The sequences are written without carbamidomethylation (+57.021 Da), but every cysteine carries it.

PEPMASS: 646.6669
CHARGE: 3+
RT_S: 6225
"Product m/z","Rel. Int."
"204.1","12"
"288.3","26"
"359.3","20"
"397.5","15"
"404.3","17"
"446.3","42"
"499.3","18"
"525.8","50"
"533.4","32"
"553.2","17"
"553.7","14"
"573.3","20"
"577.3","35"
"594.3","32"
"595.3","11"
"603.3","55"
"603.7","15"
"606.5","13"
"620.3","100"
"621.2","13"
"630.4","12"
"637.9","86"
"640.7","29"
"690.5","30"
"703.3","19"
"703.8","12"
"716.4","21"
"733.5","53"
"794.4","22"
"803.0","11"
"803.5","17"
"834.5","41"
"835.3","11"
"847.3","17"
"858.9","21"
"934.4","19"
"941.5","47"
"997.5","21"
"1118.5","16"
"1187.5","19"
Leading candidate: APVNLANGGFYTISESLGK
Estimated confidence: 99%
Calculated monoisotopic mass: 1936.9894 Da
Intensity explained: 59%
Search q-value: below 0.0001
Protein's organism: Prymnesium parvum
Neutral mass: 1936.979 Da
Order taken from the database: P2-G9, S16-L17, G18-K19
Fragment matches: y6 620.3, b12 2+ 603.3, y7 733.5, b10 941.5, y8 834.5, b12-H2O 2+ 594.3, y5 533.4, parent-H2O 3+ 640.7, b9 794.4, y7-NH3 716.4, b17-H2O 2+ 858.9, y9 997.5, y10 2+ 573.3, y18 2+ 934.4, b14 2+ 703.3, b12-H2O 1187.5, y9 2+ 499.3, b11 2+ 553.2, y4 404.3, y6 M+1 621.2, y2 204.1, y8 M+1 835.3

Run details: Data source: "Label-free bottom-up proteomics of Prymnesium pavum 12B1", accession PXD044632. The sample analysed here came from Prymnesium parvum. Conditions of this sample: strain: 12B1; material: lyophilized cell pellet; extract: tryptic peptides (urea/SDS lysate). The proteins were cleaved with trypsin. Which instrument and fragmentation? Orbitrap Fusion and CID. The fragment scans are low resolution (about ±0.5 m/z).